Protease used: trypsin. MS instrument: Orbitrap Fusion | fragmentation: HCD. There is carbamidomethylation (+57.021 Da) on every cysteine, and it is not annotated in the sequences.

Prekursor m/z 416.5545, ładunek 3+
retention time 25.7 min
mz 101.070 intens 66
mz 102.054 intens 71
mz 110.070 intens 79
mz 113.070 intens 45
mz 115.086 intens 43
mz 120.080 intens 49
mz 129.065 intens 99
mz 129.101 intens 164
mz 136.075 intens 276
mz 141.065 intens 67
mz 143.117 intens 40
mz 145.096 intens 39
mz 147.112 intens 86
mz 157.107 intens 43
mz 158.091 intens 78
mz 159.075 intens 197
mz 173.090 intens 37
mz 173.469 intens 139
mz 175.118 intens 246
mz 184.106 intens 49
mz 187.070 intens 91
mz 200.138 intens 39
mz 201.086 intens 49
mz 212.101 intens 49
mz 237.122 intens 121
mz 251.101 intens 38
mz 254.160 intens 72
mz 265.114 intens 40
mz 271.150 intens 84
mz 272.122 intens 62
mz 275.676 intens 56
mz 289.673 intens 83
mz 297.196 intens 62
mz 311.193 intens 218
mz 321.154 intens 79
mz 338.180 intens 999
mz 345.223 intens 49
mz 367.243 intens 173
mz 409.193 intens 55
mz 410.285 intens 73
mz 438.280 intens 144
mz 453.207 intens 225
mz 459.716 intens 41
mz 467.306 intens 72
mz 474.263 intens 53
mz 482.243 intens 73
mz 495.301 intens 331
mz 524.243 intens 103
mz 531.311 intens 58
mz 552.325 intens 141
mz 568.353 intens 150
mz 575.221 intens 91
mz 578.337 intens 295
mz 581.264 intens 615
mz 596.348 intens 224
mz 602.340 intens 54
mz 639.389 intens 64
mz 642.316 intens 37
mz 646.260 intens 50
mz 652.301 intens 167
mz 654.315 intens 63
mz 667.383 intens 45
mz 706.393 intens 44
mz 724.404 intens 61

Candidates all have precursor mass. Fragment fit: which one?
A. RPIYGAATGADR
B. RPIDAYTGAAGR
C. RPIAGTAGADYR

Option C. Matched fragment ions of the b and y series: 3 for A, 3 for B and 13 for C.

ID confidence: very high
Annotated peaks:
internal AG-CO	101.07
internal AG	129.07
imm Y	136.08
internal GT-H2O	141.07
internal TA-CO	145.10
y1-H2O	157.11
y1-NH3	158.09
internal GT	159.08
internal TA	173.09
y1	175.12
internal AD	187.07
b2	254.16
b6-H2O++	289.67
y2-NH3	321.15
y2	338.18
b3	367.24
a4	410.29
b4	438.28
y3	453.21
a5	467.31
b5	495.30
y4	524.24
a6	568.35
b6-H2O	578.34
y5	581.26
b6	596.35
a7	639.39
y6	652.30
b7	667.38
b8-H2O	706.39
b8	724.40